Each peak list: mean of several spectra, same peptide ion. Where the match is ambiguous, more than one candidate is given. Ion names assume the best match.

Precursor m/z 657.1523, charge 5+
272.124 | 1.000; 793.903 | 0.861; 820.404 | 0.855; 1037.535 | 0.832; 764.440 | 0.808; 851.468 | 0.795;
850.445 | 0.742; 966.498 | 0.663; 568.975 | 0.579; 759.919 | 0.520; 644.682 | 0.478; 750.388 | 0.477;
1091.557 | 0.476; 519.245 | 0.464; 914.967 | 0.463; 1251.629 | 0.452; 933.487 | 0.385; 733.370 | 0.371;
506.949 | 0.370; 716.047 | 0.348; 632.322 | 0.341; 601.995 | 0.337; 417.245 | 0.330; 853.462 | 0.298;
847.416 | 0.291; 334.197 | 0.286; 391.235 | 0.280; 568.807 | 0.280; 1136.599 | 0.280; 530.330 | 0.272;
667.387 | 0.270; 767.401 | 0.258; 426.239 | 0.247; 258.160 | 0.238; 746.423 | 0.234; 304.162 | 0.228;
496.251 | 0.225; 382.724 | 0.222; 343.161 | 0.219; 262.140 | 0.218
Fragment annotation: y2+ at 304.16 | y5++ at 334.20 | QVD internal at 343.16 | y6++ at 382.72 | y3+ at 417.25 | y7++ at 426.24 | b14+++ at 506.95 | y4+ at 530.33 | y10++ at 568.81 | b15+++ at 568.98 | b16+++ at 602.00 | b17+++ at 644.68 | y5+ at 667.39 | b19+++ at 716.05 | y6-H2O+ at 746.42 | y20+++ at 750.39 | b14++ at 759.92 | y6+ at 764.44 | y7+ at 851.47 | y8+ at 966.50 | y9+ at 1037.54 | y10+ at 1136.60 | y11+ at 1251.63
Proposed peptide: RTTARPRPPMPASVWVQVDVADSPHLIER - 0.99
Modified residues: none
Chemical formula: C144H233N45O41S
Monoisotopic mass: 3280.7251 Da
Backbone bonds with an ion: 15 of 28
Protein match: Glycine cleavage system transcriptional repressor (gcvR, P0A9I3)
Protein's organism: Escherichia coli
Residues whose order the peaks leave open: R1-P9, M10-V14, E28-R29

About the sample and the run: Sample: Escherichia coli. Fragmentation was carried out by HCD.